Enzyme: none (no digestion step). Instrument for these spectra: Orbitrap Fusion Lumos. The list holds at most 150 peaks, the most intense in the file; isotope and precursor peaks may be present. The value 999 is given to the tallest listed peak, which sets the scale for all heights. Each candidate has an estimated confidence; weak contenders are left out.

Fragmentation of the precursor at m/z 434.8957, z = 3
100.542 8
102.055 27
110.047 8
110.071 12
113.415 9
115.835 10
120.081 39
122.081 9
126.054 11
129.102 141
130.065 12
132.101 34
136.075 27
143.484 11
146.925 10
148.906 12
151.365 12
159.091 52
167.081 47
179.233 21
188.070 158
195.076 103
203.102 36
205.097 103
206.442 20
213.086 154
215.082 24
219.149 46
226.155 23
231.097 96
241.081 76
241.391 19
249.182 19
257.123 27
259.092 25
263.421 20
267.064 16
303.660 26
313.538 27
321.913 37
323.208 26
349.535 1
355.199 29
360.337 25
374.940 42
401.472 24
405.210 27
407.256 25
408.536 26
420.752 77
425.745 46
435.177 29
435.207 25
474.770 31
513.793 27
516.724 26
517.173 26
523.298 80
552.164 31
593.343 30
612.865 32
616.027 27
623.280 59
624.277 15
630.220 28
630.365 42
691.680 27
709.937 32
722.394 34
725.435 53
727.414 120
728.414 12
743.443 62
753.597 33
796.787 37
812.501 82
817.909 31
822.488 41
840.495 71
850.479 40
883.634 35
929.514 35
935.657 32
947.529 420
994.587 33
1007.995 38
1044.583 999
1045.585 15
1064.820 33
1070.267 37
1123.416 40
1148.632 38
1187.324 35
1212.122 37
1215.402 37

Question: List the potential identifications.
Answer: EEPPKEFKIW
Reliability: near certain, 99%

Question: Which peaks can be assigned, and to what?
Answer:
102.055  a1+
120.081  immonium F
159.091  immonium W
205.097  y1+
226.155  internal-PK
231.097  a2+
241.081  b2-H2O+
259.092  b2+
323.208  internal-PPK
355.199  internal-PKE
405.210  internal-KEF
425.745  y6++
513.793  y8-H2O++
593.343  y4+
727.414  internal-PPKEFK
728.414  internal-PPKEFK isotope
743.443  internal-PKEFKI
850.479  y6+
929.514  y7-H2O+
947.529  y7+
1044.583  y8+
1045.585  y8+ isotope

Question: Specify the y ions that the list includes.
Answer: y1, y4, y6, y7 and y8.